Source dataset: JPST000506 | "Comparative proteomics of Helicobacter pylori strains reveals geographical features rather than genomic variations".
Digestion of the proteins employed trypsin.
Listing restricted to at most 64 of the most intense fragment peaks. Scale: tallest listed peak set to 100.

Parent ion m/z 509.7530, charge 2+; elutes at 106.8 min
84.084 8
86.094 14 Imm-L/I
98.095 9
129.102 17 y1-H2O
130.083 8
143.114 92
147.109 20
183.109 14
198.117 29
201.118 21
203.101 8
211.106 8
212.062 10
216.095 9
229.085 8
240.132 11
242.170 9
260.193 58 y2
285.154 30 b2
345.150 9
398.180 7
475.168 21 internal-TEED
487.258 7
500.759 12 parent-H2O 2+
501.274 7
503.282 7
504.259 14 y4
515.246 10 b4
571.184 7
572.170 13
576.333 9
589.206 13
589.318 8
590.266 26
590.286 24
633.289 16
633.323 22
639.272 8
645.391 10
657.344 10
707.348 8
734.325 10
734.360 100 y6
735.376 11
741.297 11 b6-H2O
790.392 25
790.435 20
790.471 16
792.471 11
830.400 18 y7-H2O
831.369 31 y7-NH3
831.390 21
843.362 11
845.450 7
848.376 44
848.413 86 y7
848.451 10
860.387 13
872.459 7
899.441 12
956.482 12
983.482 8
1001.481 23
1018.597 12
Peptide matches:
1. [Carbamidomethyl]-INTEEDIK, good, 85%
PTMs: carbamidomethylation on the N-terminus | Molecular formula: C42H71N11O18 | Precursor error: -6.3 ppm | Share of listed intensity explained: 36% | Backbone bonds with an ion: 4 of 7 | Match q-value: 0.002 | From protein: Ribonucleoside-diphosphate reductase subunit alpha (nrdA, P55982) | Residues: 507-514 | Species: Helicobacter pylori | Precursor neutral mass: 1017.491 Da